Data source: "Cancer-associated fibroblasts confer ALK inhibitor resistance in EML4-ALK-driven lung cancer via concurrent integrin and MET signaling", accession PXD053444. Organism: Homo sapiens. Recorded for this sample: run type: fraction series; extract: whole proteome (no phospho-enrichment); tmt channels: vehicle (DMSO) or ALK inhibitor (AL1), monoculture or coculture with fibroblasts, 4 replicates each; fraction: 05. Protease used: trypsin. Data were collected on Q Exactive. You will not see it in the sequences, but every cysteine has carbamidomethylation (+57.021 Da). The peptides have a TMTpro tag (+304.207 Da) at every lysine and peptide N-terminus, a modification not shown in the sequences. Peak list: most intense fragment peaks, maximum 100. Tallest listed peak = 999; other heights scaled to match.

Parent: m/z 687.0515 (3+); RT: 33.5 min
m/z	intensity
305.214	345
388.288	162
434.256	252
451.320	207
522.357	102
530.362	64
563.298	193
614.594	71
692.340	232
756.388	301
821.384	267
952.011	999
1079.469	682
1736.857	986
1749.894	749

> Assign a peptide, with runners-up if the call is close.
{"EEEEEEKPK": "very strong, 99%"}

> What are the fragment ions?
b6 (1079.469), cleaved tag (305.214), b7 2+ (756.388), b4 (821.384), b1 (434.256), b3 (692.340), y1 (451.320), b2 (563.298), y2-H2O (530.362)

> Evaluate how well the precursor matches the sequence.
Error in ppm: +1.2 (calculated m/z 687.0507).

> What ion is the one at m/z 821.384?
What appears at m/z 821.384 is b4, namely the first 4 residues (EEEE), charge 1+.

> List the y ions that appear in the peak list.
y1.